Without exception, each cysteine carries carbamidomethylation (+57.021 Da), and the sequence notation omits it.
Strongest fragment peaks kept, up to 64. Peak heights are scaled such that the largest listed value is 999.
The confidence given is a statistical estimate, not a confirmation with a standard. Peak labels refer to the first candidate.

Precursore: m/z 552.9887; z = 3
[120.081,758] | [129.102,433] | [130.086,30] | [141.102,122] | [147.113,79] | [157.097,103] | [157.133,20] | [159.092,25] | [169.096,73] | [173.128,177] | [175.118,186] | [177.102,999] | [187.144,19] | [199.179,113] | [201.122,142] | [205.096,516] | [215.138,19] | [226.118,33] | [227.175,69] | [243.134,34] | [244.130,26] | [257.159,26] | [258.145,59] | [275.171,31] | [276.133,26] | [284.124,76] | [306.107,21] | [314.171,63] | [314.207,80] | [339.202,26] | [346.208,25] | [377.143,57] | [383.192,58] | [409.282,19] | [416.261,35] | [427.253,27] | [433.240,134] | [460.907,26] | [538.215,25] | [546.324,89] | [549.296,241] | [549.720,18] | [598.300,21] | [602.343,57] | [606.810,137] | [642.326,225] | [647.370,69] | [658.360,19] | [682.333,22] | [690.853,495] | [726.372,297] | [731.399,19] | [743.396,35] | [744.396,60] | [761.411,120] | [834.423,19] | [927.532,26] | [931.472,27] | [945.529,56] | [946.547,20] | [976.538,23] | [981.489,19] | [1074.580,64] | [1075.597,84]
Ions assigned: 147.113 (y1), 275.171 (y2), 346.208 (y3), 433.240 (y4), 546.324 (y5), 647.370 (y6), 761.411 (y7), 945.529 (y9), 1074.580 (y10), 157.097 (b2), 244.130 (b3), 130.086 (y1-NH3), 257.159 (y2-H2O), 258.145 (y2-NH3), 743.396 (y7-H2O), 927.532 (y9-H2O), 226.118 (b3-H2O), 339.202 (b4-H2O), 129.102 (a2), 314.171 (int LEA), 314.207 (int SIL), 427.253 (int LLEA)
First choice: GVSILLEALNTLSAQK
Estimated confidence: high
Other possibilities: n/a
Modified residues: none; Elemental formula: C73H129N19O24; Precursor mass error: -0.9 ppm; Neutral mass: 1655.944 Da; Residues whose order the peaks leave open: G1-V2, A8-L9

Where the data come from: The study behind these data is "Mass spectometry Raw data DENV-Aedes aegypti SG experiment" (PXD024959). Species listed for the study: Aedes aegypti and Dengue virus. enzyme=trypsin.